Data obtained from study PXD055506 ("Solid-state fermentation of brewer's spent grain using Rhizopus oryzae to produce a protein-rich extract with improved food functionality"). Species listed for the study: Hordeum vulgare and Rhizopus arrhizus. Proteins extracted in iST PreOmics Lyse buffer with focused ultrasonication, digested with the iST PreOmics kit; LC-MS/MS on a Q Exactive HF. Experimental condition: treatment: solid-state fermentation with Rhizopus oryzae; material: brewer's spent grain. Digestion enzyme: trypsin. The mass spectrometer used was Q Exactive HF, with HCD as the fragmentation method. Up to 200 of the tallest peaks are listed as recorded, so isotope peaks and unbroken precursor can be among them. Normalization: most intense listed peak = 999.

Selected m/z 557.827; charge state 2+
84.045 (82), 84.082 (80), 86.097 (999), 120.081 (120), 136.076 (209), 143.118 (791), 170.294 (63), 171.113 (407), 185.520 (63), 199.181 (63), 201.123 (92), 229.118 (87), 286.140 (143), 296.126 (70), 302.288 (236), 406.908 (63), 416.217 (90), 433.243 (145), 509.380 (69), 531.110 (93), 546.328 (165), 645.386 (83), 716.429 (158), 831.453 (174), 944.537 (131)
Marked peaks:
y4	433.243
y5 +I	546.328
y6 +V	645.386
y7 +A	716.429
y8 +D	831.453
y9 +L	944.537
b2 +AV	171.113
y4-NH3	416.217
a2	143.118
int(LD-CO)	201.123
int(LD)	229.118
int(DAV)	286.140
imm K-NH3	84.082
imm L/I	86.097
Rank 1: AVLDAVINATK
Estimated confidence: high, 99%
Modified residues: none; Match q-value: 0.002; Species: Rhizopus oryzae; Measured neutral mass: 1113.639 Da; Order not shown by the fragments: A1-V2, N8-K11